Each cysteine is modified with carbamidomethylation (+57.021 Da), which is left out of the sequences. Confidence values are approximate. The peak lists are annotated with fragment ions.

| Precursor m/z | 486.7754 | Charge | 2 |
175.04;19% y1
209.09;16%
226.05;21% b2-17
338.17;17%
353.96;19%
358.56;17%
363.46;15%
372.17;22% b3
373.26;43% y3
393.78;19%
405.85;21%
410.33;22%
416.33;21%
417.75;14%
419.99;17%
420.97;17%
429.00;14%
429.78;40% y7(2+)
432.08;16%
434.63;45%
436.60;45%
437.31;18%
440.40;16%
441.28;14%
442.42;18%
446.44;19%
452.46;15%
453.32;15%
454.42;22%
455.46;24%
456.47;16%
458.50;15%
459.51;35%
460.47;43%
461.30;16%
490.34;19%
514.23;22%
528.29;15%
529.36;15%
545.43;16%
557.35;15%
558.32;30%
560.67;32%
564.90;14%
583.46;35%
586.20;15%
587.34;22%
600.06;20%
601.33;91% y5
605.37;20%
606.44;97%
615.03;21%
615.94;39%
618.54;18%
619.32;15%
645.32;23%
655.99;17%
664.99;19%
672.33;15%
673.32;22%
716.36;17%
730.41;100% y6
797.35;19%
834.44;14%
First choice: NKELDVVR
Confidence in the match: probable
Modified residues: none
Elemental formula: C41H73N13O14
Calculated monoisotopic mass: 971.5400 Da
Mass error: -3.8 ppm
Bonds covered: 5 of 7
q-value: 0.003
Precursor neutral mass: 971.536 Da

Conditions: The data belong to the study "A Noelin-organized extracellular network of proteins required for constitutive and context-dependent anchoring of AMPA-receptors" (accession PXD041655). Species in the dataset: Mus musculus and Rattus norvegicus. Conditions of this sample: method: Orbitrap Elite, nanoLC-MS/MS, CID top-10, positive; genotype: wild type; treatment: affinity purification with anti-GluA1-4 antibody mix. The protein sample was treated with trypsin for digestion. Fragmentation mode: CID. Fragment tolerance: 0.5 m/z.